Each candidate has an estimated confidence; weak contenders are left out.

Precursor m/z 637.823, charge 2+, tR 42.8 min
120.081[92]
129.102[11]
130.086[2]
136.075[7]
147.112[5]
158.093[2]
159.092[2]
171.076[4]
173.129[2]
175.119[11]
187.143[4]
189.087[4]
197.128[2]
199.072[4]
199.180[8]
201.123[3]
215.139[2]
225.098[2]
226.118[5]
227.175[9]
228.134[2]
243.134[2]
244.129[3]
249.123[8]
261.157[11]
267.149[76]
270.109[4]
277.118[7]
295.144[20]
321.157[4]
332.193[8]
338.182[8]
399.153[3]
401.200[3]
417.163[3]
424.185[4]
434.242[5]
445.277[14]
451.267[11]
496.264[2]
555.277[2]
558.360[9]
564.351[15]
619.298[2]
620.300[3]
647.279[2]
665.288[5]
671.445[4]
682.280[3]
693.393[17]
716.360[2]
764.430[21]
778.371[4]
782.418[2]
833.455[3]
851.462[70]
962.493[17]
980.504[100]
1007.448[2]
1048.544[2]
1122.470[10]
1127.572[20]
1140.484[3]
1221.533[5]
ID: FFESAEILYR - 99%
PTMs: none | Chemical formula: C61H87N13O17 | Theoretical neutral mass: 1273.6343 Da | Explained intensity: 78% | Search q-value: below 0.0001 | Source protein: Nucleoporin NUP170 (NUP170, P38181) | Position in protein: 1210-1219 | Taxon: Saccharomyces cerevisiae | Measured neutral mass: 1273.631 Da | Stretches of unproven order: none
Explained peaks: 175.119: y1; 338.182: y2; 451.267: y3; 564.351: y4; 693.393: y5; 764.430: y6; 851.462: y7; 980.504: y8; 1127.572: y9; 295.144: b2; 424.185: b3; 158.093: y1-17; 321.157: y2-17; 434.242: y3-17; 833.455: y7-18; 962.493: y8-18; 267.149: a2; 199.180: IL-28 internal; 215.139: EI-28 internal; 227.175: IL internal; 243.134: EI internal; 249.123: FE-28 internal; 277.118: FE internal; 401.200: SAEI internal; 417.163: ESAE internal; 120.081: imm F; 136.075: imm Y

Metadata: The biological source of the sample is Saccharomyces cerevisiae. RNase I-digested lysates; anti-FLAG immunopurification of ribosomes; sucrose cushion pelleting; short SDS-PAGE, in-gel trypsin digestion; nanoLC C18 reversed-phase, 60 min gradient; data-dependent HCD MS/MS on Orbitrap Fusion Lumos or Q Exactive. Experimental condition: method: Orbitrap Fusion Lumos, C-terminal FLAG tag dataset. The protein sample was treated with trypsin for digestion.